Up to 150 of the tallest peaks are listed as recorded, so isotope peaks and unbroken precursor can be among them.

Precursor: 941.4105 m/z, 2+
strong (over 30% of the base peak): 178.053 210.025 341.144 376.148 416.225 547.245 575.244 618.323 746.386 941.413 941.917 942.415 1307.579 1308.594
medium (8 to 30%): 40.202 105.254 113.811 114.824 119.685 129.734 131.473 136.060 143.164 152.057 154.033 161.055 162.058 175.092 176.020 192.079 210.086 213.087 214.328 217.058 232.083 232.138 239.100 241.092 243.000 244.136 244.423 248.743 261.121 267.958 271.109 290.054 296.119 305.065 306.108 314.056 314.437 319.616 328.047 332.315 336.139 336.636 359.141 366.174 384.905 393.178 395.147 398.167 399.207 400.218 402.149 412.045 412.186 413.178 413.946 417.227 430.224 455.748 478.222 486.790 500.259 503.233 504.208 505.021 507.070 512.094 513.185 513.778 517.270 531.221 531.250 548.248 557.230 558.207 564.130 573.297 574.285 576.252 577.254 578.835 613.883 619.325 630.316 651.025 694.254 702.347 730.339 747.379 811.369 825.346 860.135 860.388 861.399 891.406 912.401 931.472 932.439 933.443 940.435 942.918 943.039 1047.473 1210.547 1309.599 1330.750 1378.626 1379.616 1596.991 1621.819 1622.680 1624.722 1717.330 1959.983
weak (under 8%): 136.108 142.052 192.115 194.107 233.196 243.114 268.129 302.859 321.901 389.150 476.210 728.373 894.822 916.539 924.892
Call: YPDQAPYDADQTTPSGR (99%)
PTMs: none | Formula: C80H116N22O31 | Monoisotopic mass: 1880.8177 Da | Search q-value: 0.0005 | Measured neutral mass: 1880.806 Da
Assigned peaks:
| m/z | ion |
|---|---|
| 232.138 | y2 |
| 243.114 | b2-H2O |
| 261.121 | b2 |
| 341.144 | PDQ internal |
| 376.148 | b3 |
| 416.225 | y4 |
| 417.227 | y4 isotope |
| 476.210 | a4 |
| 504.208 | b4 |
| 517.270 | y5 |
| 557.230 | b5-H2O |
| 558.207 | b5-NH3 |
| 575.244 | b5 |
| 576.252 | b5 isotope |
| 577.254 | b5 2nd isotope |
| 618.323 | y6 |
| 619.325 | y6 isotope |
| 728.373 | y7-H2O |
| 746.386 | y7 |
| 811.369 | y15 2+ |
| 861.399 | y8 |
| 932.439 | y9 |
| 933.443 | y9 isotope |
| 941.413 | precursor 2+ |
| 941.917 | precursor 2+ isotope |
| 942.415 | precursor 2+ 2nd isotope |
| 942.918 | precursor 2+ 3rd isotope |
| 1047.473 | y10 |
| 1210.547 | y11 |
| 1307.579 | y12 |
| 1308.594 | y12 isotope |
| 1309.599 | y12 2nd isotope |
| 1378.626 | y13 |

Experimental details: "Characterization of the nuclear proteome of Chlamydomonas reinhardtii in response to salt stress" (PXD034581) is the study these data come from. The sample was prepared from Chlamydomonas reinhardtii. Sample conditions: strain: CC-503 cw92 mt+; material: cells; extract: nuclear proteins; medium: TAP medium; time: 24 h. Enzymatic digestion was performed using trypsin. Measured on maXis.